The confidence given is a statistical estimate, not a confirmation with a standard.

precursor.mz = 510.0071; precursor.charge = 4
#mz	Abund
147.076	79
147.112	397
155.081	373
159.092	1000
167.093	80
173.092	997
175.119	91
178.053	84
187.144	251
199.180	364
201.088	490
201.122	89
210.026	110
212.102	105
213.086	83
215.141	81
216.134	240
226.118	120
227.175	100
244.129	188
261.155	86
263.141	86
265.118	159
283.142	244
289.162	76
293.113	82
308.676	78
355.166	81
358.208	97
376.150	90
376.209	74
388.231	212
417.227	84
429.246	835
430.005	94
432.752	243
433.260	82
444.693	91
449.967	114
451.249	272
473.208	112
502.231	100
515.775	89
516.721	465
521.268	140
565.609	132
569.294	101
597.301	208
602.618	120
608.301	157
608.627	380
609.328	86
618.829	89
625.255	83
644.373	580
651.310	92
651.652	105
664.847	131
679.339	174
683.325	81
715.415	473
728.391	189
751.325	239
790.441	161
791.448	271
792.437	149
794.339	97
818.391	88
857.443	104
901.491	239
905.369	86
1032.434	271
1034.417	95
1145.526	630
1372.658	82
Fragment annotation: y1 (147.11), y3-H2O++ (159.09), y2-H2O (216.13), b5++ (308.68), internal PDY (376.15), y7++ (444.69), y8++ (473.21), y9++ (516.72), y4 (521.27), y6 (751.33), y9 (1032.43), y10 (1145.53)
Proposed sequence: FKKPDYIISGHDDWTSK (prob. 99%)
Modifications: none; Elemental formula: C94H137N23O28; Calculated mass: 2036.0003 Da; Mass error: -0.5 ppm; Backbone bonds with an ion: 8 of 16; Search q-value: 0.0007; Residues the ladder does not order: F1-D5, Y6-I7, W14-S16

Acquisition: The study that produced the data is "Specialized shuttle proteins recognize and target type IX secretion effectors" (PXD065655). Species: Flavobacterium johnsoniae. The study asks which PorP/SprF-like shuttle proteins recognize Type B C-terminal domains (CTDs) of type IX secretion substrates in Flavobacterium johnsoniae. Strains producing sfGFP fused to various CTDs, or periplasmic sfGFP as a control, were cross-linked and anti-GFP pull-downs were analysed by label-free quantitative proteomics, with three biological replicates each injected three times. The proteins underwent trypsin digestion. Measurements were performed with Q Exactive Plus as the instrument. The software merged each recognised isotope cluster into one peak at charge 1.